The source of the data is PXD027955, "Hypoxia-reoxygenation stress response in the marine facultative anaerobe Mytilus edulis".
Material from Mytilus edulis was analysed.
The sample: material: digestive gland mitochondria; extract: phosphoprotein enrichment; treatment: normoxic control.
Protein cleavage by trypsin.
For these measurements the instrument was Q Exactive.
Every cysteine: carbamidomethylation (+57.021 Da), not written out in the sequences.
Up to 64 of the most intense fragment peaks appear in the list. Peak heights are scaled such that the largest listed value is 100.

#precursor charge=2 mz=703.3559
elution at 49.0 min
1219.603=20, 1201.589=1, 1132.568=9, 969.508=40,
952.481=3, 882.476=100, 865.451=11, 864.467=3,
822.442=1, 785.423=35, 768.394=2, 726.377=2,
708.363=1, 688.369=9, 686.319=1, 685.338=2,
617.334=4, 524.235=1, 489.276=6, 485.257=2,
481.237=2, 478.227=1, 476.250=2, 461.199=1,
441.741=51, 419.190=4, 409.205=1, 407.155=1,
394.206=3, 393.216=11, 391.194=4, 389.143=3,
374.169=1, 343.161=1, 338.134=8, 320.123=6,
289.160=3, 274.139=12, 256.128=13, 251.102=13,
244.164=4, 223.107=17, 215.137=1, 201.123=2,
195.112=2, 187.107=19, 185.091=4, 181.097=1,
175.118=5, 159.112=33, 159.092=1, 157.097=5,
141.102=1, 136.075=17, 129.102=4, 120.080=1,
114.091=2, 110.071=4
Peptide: SVSYSPPAQSINR
Match probability: 99%
Not ruled out: none found
Chemical formula: C60H96N18O21 | Calculated mass: 1404.6997 Da | Precursor mass error: -1.8 ppm | Bond coverage: 10 of 12 | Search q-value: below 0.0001 | Order not shown by the fragments: S1-V2, S10-I11
Matched peaks: {"immonium Y": 136.075, "int SP-CO": 157.097, "a2": 159.112, "y1": 175.118, "int SP": 185.091, "b2": 187.107, "int PP": 195.112, "int SI": 201.123, "int SY-CO": 223.107, "int SY": 251.102, "b3-H2O": 256.128, "b3": 274.139, "y2": 289.160, "int SYS-H2O": 320.123, "int SYS": 338.134, "y7(2+)": 393.216, "int PPAQ": 394.206, "b4-H2O": 419.190, "y8(2+)": 441.741, "y9-H2O(2+)": 476.250, "int PPAQS": 481.237, "y9(2+)": 485.257, "y4": 489.276, "b5": 524.235, "y5": 617.334, "y6": 688.369, "y7-NH3": 768.394, "y7": 785.423, "y8-H2O": 864.467, "y8-NH3": 865.451, "y8": 882.476, "y9-NH3": 952.481, "y9": 969.508, "y10": 1132.568, "y11-H2O": 1201.589, "y11": 1219.603}